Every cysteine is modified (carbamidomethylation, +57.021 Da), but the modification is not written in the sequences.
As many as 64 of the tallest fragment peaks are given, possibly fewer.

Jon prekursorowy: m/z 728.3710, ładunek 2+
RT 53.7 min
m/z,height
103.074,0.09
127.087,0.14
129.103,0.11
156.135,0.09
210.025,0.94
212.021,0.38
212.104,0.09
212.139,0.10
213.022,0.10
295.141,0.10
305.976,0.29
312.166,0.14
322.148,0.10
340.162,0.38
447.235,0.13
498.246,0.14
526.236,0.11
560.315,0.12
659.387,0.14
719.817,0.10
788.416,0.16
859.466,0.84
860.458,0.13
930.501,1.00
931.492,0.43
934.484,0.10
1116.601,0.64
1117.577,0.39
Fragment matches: 127.087 [a2], 212.104 [b3], 312.166 [a5], 322.148 [b5-H2O], 340.162 [b5], 447.235 [y4], 498.246 [a6], 526.236 [b6], 560.315 [y5], 659.387 [y6], 788.416 [y7], 859.466 [y8], 930.501 [y9], 1116.601 [y10]
Ranked matches:
1) GPGGAWAAEVISNAR	high, 99%
PTMs: none
Elemental formula: C63H98N20O20
Calculated monoisotopic mass: 1454.7266 Da
Share of listed intensity explained: 55%
Source protein: Serum amyloid A-2 protein (SAA2, P0DJI9)
Position in protein: 66-80
Species: Homo sapiens
Precursor neutral mass: 1454.727 Da

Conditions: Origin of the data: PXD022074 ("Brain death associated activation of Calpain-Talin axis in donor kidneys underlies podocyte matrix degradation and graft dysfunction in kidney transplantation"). This one is from Homo sapiens. Sample details: run type: fraction series; material: kidney cortex biopsy, pooled; fraction: gel slice 24. Protease for the digest: trypsin. For these measurements the instrument was Q Exactive HF.